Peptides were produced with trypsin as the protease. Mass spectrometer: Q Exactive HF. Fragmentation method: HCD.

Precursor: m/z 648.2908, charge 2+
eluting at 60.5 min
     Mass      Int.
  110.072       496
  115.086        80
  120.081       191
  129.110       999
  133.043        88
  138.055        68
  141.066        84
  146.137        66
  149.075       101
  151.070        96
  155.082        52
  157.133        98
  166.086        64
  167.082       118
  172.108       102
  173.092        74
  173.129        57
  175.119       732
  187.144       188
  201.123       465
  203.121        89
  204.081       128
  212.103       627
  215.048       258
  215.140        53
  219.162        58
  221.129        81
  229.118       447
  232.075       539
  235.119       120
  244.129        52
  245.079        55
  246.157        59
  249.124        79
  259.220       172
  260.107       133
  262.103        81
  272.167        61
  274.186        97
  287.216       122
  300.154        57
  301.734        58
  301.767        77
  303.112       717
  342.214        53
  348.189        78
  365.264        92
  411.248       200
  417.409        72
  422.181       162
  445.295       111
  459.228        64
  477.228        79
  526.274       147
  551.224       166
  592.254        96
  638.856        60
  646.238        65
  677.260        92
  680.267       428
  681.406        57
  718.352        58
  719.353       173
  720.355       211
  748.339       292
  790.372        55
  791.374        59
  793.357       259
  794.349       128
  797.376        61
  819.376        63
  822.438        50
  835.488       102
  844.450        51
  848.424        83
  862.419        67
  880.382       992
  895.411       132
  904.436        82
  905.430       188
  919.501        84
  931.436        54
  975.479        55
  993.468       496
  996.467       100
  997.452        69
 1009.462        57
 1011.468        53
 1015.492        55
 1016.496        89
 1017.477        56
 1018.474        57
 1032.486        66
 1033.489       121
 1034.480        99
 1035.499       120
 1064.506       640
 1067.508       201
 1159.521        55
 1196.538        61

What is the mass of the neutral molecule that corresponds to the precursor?
Taking the proton mass 1.00728 off the m/z and then multiplying by 2 gives 1294.567 Da.

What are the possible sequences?
AC(cam)ALSIEESC(cam)R
Reliability: firm
Alternative assignments: nothing close

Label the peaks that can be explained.
175.12 = y1, 422.18 = y3, 551.22 = y4, 680.27 = y5, 793.36 = y6, 880.38 = y7, 993.47 = y8, 1064.51 = y9, 232.08 = b2, 303.11 = b3, 204.08 = a2, 133.04 = imm C(cam)

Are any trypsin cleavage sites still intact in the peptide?
No site was missed.

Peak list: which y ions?
y1, y3, y4, y5, y6, y7, y8 and y9.